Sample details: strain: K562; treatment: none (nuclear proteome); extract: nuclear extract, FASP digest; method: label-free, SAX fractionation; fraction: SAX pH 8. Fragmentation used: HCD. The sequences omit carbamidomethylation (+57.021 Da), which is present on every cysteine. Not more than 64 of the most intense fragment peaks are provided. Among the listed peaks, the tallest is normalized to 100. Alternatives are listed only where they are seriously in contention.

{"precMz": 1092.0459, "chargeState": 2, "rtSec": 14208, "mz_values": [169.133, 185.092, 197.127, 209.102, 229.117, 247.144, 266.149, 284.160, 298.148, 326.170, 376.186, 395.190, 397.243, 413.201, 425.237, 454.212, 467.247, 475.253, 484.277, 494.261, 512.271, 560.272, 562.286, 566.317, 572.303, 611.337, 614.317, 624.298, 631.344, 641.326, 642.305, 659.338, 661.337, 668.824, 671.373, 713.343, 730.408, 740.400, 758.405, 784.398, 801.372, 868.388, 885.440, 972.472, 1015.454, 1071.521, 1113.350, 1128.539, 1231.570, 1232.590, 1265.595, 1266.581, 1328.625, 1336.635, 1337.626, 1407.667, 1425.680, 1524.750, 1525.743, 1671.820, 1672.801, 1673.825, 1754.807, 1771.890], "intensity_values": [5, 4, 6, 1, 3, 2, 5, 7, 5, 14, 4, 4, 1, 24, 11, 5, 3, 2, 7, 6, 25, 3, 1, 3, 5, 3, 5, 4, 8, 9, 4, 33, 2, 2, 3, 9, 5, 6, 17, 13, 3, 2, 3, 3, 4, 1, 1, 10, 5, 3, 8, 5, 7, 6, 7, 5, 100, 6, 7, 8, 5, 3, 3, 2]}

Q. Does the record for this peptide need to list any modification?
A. None to report.

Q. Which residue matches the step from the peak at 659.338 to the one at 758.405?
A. Observed difference: 99.067. Matching residue: valine (V). Residue mass: 99.068.

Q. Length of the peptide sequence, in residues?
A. 20 residues in total.

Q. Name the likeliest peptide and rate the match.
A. SPVEVFVPPCVSTPEFIHAA (very high)

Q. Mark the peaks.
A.
ion	m/z
internal PV-CO	169.133
b2	185.092
internal PV	197.127
internal HA	209.102
internal VE	229.117
internal VF	247.144
b3-H2O	266.149
b3	284.160
y3	298.148
internal PVE	326.170
internal EVF	376.186
b4-H2O	395.190
b4	413.201
internal PVEV	425.237
internal VPPC	454.212
internal VEVF	475.253
a5	484.277
b5-H2O	494.261
b5	512.271
internal PVEVF	572.303
a6	631.344
b6-H2O	641.326
b6	659.338
internal PVEVFV	671.373
y13++	713.343
a7	730.408
b7-H2O	740.400
b7	758.405
y7	784.398
y8	885.440
y9	972.472
y11	1231.570
y12	1328.625
y13-H2O	1407.667
y13	1425.680
y14	1524.750
y14 13C	1525.743
y15	1671.820

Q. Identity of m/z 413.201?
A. m/z: 413.201 | Ion: b4 | Description: the first 4 residues (SPVE), charge 1+

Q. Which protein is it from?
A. ETS-related transcription factor Elf-2 (ELF2, Q15723), residues 116 to 135.

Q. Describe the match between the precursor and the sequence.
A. The computed m/z is 1092.0457; the error is therefore +0.2 ppm.

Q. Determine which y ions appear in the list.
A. y3, y7, y8, y9, y11, y12, y13, y14 and y15.